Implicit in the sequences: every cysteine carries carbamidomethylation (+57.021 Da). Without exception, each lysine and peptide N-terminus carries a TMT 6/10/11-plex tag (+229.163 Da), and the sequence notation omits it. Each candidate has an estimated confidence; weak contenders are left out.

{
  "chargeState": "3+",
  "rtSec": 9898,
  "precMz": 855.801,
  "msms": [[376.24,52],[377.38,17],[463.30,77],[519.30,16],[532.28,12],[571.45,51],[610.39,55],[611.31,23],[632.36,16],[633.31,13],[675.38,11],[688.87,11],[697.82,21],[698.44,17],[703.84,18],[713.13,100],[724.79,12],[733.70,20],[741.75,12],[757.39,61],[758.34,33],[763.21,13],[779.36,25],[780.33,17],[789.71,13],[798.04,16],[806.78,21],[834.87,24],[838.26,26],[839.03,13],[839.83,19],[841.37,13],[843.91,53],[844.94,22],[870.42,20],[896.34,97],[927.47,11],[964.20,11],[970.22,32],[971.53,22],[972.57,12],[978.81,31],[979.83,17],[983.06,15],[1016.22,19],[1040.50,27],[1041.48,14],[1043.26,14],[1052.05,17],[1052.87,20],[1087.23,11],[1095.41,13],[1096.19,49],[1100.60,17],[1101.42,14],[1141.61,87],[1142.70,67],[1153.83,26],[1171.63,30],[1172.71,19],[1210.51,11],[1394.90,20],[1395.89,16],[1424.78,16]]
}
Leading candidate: AAFLFFNTPGVAETIM(ox)FSK (very high, 99%)
Formula: C116[13C]8H187N23[15N]2O31S
Monoisotopic mass: 2564.3755 Da
Matched intensity: 61%
Cleavages seen: 13 of 18
Species: Paratrimastix pyriformis
Precursor neutral mass: 2564.381 Da
Order not fixed by the main ion series: A1-F3, F6-N7, P9-V11
Fragment matches: 376.24 [y1] | 377.38 [y1 isotope] | 463.30 [y2] | 519.30 [b3] | 571.45 [b8++] | 610.39 [y3] | 611.31 [y3 isotope] | 632.36 [b4] | 688.87 [b11-H2O++] | 697.82 [b11++] | 713.13 [y11++] | 733.70 [b12++] | 757.39 [y4] | 758.34 [y4 isotope] | 779.36 [b5] | 798.04 [b13++] | 870.42 [y5] | 971.53 [y6] | 972.57 [y6 isotope] | 978.81 [b16++] | 1040.50 [b7] | 1041.48 [b7 isotope] | 1043.26 [b17-H2O++] | 1052.05 [b17++] | 1100.60 [y7] | 1101.42 [y7 isotope] | 1141.61 [b8] | 1142.70 [b8 isotope] | 1171.63 [y8] | 1172.71 [y8 isotope] | 1394.90 [b11] | 1395.89 [b11 isotope] | 1424.78 [y11]

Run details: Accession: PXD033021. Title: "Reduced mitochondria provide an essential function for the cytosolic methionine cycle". The biological source of the sample is Paratrimastix pyriformis. The digestion used trypsin. Note that the data were acquired on Orbitrap Fusion with CID fragmentation. Fragment tolerance: 0.5 m/z.